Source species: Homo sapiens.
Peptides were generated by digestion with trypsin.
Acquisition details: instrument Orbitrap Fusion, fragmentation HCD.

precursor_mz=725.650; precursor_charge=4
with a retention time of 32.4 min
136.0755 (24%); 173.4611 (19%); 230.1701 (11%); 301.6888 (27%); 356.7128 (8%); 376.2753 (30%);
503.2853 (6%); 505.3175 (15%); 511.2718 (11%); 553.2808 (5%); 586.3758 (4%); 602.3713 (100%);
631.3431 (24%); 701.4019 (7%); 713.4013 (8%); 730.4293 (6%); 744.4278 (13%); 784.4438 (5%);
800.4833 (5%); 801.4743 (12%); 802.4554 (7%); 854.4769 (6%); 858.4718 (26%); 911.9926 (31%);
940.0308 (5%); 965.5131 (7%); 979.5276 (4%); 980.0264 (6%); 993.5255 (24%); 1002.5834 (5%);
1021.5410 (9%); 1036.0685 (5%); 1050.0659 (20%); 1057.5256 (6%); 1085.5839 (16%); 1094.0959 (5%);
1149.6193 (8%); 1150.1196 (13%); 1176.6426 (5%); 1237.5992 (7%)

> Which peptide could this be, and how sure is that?
(+229.16)-LC(+57.02)QLNYTDIK(+229.16)DYLAQPEK(+229.16) (near certain)

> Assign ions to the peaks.
y3 602.3713; b11++ 911.9926; y1 376.2753; y3++ 301.6888; b5 858.4718; b3 631.3431; immonium Y 136.0755; b12++ 993.5255; b13++ 1050.0659; b14++ 1085.5839; y2 505.3175; b4 744.4278; b15++ isotope 1150.1196; y5 801.4743; cleaved tag 230.1701; b6 1021.5410; y4-H2O++ 356.7128; b15++ 1149.6193; y4-NH3 713.4013; b8 1237.5992; internal DIK(+229.16)D 701.4019; b10++ 854.4769; y4 730.4293; b2 503.2853; y12++ 940.0308; y5-NH3 784.4438; internal DIK(+229.16) 586.3758

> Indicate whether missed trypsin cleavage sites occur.
1 altogether: after K10.

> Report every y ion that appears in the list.
y1, y2, y3, y4, y5 and y12.

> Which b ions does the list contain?
b2, b3, b4, b5, b6, b8, b10, b11, b12, b13, b14 and b15.

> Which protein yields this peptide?
NAD-capped RNA hydrolase NUDT12 (NUDT12, Q9BQG2), residues 176 to 193.